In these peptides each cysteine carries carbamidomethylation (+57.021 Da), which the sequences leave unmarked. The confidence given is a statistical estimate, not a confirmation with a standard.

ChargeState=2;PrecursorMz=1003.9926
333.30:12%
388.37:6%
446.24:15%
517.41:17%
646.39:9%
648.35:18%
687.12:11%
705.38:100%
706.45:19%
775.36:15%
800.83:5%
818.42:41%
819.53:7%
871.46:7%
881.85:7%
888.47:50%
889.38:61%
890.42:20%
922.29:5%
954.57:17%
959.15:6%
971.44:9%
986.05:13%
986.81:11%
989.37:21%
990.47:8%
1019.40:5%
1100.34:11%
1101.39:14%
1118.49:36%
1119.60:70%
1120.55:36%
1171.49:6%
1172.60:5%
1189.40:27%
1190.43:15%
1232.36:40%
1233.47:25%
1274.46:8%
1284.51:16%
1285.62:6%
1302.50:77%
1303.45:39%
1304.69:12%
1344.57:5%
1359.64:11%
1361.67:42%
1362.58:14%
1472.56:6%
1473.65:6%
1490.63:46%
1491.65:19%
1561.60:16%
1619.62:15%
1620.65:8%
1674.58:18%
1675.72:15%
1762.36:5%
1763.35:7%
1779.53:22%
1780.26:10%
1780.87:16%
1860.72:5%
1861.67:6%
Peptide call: VKCEEELTEAIGMALGEK 0.99
Modified residues: only the fixed ones
Monoisotopic mass: 2005.9700 Da
Mass error: +0.3 ppm
Bond coverage: 15 of 17
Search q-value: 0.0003
Residues the ladder does not order: G16-E17
Marked peaks: 333.30: y3, 388.37: b3, 446.24: y4, 517.41: y5, 646.39: b5, 648.35: y6, 705.38: y7, 706.45: y7 M+1, 775.36: b6, 818.42: y8, 819.53: y8 M+1, 888.47: b7, 889.38: y9, 890.42: y9 M+1, 954.57: y17^2, 971.44: b8-18, 989.37: b8, 990.47: b8 M+1, 1100.34: b9-18, 1101.39: b9-17, 1118.49: b9, 1119.60: y11, 1120.55: y11 M+1, 1171.49: b10-18, 1189.40: b10, 1190.43: b10 M+1, 1232.36: y12, 1233.47: y12 M+1, 1274.46: a11, 1284.51: b11-18, 1302.50: b11, 1303.45: b11 M+1, 1344.57: y13-17, 1359.64: b12, 1361.67: y13, 1362.58: y13 M+1, 1490.63: y14 or b13, 1561.60: b14, 1619.62: y15, 1620.65: y15 M+1, 1674.58: b15, 1675.72: b15 M+1, 1779.53: y16, 1860.72: b17, 1861.67: b17 M+1

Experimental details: organism=Oryza sativa. Conditions of this sample: material: undifferentiated cultured cells; extract: tryptic digest. The sample was digested using trypsin. Data were collected on LTQ Orbitrap. Fragment tolerance: 0.5 m/z.